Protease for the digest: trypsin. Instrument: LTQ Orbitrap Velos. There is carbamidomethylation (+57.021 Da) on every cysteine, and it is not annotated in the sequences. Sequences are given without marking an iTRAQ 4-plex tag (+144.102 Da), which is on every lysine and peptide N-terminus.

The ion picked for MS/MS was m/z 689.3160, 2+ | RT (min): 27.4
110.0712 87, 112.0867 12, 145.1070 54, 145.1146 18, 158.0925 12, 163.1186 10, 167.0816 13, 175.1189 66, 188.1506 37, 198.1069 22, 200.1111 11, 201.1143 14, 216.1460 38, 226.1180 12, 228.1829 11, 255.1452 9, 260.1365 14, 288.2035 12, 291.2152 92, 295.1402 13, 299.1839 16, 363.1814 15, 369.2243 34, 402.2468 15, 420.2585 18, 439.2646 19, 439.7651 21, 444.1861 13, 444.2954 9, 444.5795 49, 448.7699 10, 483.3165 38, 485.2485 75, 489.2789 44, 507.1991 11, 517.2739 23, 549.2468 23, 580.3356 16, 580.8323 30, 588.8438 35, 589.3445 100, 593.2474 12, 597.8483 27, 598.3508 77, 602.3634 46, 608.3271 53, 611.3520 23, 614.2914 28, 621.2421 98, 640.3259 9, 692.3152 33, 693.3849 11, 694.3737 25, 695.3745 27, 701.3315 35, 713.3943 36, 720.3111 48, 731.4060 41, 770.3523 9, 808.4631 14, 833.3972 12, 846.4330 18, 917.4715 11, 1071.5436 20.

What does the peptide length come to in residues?
Its length is 9 residues.

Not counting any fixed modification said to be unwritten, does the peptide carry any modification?
Reportable modification: yes; oxidation on M2 and phosphorylation on S7.

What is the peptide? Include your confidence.
AM(+15.99)ADELS(+79.97)EK, high

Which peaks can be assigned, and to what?
188.1506 = a1, 216.1460 = b1, 291.2152 = y1, 299.1839 = b2-CH4SO, 363.1814 = b2, 402.2468 = y2-H2O, 420.2585 = y2, 485.2485 = b4-CH4SO, 489.2789 = y3-H3PO4, 549.2468 = b4, 602.3634 = y4-H3PO4, 614.2914 = b5-CH4SO, 640.3259 = parent-H3PO4 2+, 731.4060 = y5-H3PO4, 846.4330 = y6-H3PO4, 917.4715 = y7-H3PO4

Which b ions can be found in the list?
b1, b2 and b4.

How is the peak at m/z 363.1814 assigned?
The peak at m/z 363.1814 is b2: the first 2 residues (AM), charge 1+.

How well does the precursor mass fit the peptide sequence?
Referenced to the computed m/z of 689.3142, the error is +2.6 ppm.

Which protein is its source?
Caveolin-1 (CAV1, Q03135), residues 31 to 39.